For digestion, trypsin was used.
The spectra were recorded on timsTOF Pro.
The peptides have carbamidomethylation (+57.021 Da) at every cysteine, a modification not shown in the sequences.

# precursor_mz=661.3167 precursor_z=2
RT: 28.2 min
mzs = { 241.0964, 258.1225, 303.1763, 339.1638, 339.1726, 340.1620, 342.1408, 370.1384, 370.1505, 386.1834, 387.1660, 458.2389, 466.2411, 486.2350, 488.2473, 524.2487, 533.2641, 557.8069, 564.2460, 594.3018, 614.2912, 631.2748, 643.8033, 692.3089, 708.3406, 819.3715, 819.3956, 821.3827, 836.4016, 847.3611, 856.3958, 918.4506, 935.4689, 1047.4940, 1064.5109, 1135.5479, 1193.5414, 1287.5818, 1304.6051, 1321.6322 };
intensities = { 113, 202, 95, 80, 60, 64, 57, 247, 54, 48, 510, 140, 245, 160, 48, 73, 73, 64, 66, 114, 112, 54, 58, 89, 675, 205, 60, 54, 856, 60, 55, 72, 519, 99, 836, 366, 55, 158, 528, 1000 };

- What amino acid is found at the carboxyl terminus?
  It is arginine (R).

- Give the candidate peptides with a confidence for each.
  WAEVQNQYQR
How sure: 99%

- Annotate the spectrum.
  1321.6322 p, 836.4016 y6, 1064.5109 y8, 708.3406 y5, 935.4689 y7, 387.1660 b3, 1135.5479 y9, 466.2411 y3, 819.3715 y6-NH3, 258.1225 b2, 486.2350 b4, 458.2389 a4, 594.3018 y4, 614.2912 b5, 1047.4940 y8-NH3, 303.1763 y2, 524.2487 y8-NH3++, 918.4506 y7-NH3, 856.3958 b7